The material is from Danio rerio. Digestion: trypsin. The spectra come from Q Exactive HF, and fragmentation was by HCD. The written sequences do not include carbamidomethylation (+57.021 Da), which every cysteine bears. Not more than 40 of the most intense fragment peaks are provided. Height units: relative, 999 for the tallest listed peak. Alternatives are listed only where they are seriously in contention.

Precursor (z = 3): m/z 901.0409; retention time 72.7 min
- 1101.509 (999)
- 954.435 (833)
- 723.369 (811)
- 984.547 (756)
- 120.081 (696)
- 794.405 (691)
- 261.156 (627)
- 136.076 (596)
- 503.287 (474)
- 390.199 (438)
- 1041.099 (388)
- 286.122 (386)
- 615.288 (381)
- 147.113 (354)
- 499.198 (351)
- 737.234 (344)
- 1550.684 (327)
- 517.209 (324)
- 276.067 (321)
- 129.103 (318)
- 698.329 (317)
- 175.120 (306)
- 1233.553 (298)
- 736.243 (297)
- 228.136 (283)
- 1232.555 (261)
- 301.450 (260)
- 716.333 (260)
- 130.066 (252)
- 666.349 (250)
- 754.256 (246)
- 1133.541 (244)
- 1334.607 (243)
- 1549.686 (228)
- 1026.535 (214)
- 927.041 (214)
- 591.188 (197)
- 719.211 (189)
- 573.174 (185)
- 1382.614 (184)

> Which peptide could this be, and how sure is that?
DCNNSYPGMITDTMFCAGYLEGGK
Reliability: 0.99
Close rivals: nothing close

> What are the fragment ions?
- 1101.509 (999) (y_10)
- 954.435 (833) (y_9)
- 723.369 (811) (y_7)
- 984.547 (756) (?)
- 120.081 (696) (immonium F)
- 794.405 (691) (y_8)
- 261.156 (627) (y_3)
- 136.076 (596) (immonium Y)
- 503.287 (474) (y_5)
- 390.199 (438) (y_4)
- 1041.099 (388) (?)
- 286.122 (386) (int(PGM))
- 615.288 (381) (int(PGMITD))
- 147.113 (354) (y_1)
- 499.198 (351) (?)
- 737.234 (344) (b_6-NH3)
- 1550.684 (327) (y_14 isotope)
- 517.209 (324) (?)
- 276.067 (321) (b_2)
- 129.103 (318) (y_1-H2O)
- 698.329 (317) (?)
- 175.120 (306) (?)
- 1233.553 (298) (y_11 isotope)
- 736.243 (297) (b_6-H2O)
- 228.136 (283) (?)
- 1232.555 (261) (y_11)
- 301.450 (260) (?)
- 716.333 (260) (?)
- 130.066 (252) (?)
- 666.349 (250) (y_6)
- 754.256 (246) (b_6)
- 1133.541 (244) (?)
- 1334.607 (243) (?)
- 1549.686 (228) (y_14)
- 1026.535 (214) (?)
- 927.041 (214) (?)
- 591.188 (197) (b_5)
- 719.211 (189) (?)
- 573.174 (185) (b_5-H2O)
- 1382.614 (184) (?)

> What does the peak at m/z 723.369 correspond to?
At m/z 723.369 the ion is y_7, which denotes the last 7 residues (GYLEGGK), charge 1+.

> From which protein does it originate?
trypsin (prss59.1, F1R894), residues 166 to 189.

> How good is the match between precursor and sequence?
Calculated m/z: 901.0394; error: +1.6 ppm.